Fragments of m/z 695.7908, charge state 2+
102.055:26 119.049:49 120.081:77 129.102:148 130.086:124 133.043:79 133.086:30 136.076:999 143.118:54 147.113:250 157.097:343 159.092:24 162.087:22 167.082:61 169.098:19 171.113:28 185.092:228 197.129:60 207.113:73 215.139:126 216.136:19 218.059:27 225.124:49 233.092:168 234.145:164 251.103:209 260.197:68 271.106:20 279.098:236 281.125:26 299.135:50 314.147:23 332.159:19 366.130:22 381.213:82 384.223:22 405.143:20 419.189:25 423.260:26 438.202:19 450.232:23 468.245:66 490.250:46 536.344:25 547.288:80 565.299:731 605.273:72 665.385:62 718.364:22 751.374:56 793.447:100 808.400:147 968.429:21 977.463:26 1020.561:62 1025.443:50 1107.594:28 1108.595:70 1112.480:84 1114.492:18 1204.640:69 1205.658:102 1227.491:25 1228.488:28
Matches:
1. YDSGC[Carbamidomethyl]GWPSFSK, 0.99
Monoisotopic mass: 1389.5660 Da
Precursor error: +0.8 ppm
Explained intensity: 72%
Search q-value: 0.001
From protein: Peptide methionine sulfoxide reductase MsrA/MsrB (msrAB, O25011)
Protein positions: 259-270
Taxon: Helicobacter pylori
Precursor neutral mass: 1389.567 Da
Residues whose order the peaks leave open: Y1-D2
Peak annotations:
102.055 26 ?
119.049 49 ?
120.081 77 immonium F
129.102 148 y1-H2O
130.086 124 y1-NH3
133.043 79 immonium C(cam)
133.086 30 ?
136.076 999 immonium Y
143.118 54 ?
147.113 250 y1
157.097 343 int PS-CO
159.092 24 immonium W
162.087 22 ?
167.082 61 int PS-H2O
169.098 19 ?
171.113 28 ?
185.092 228 int PS
197.129 60 ?
207.113 73 ?
215.139 126 ?
216.136 19 y2-H2O
218.059 27 int GC[Carbamidomethyl]
225.124 49 ?
233.092 168 ?
234.145 164 y2
251.103 209 a2
260.197 68 ?
271.106 20 ?
279.098 236 b2
281.125 26 ?
299.135 50 ?
314.147 23 int PSF-H2O
332.159 19 int PSF
366.130 22 b3
381.213 82 y3
384.223 22 ?
405.143 20 b4-H2O
419.189 25 int PSFS
423.260 26 ?
438.202 19 ?
450.232 23 y4-H2O
468.245 66 y4
490.250 46 ?
536.344 25 ?
547.288 80 y5-H2O
565.299 731 y5
605.273 72 ?
665.385 62 ?
718.364 22 ?
751.374 56 y6
793.447 100 ?
808.400 147 y7
968.429 21 y8
977.463 26 ?
1020.561 62 ?
1025.443 50 y9
1107.594 28 ?
1108.595 70 ?
1112.480 84 y10
1114.492 18 ?
1204.640 69 ?
1205.658 102 ?
1227.491 25 ?
1228.488 28 ?

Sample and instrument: Conditions of this sample: organism: Helicobacter pylori. The digesting enzyme was trypsin.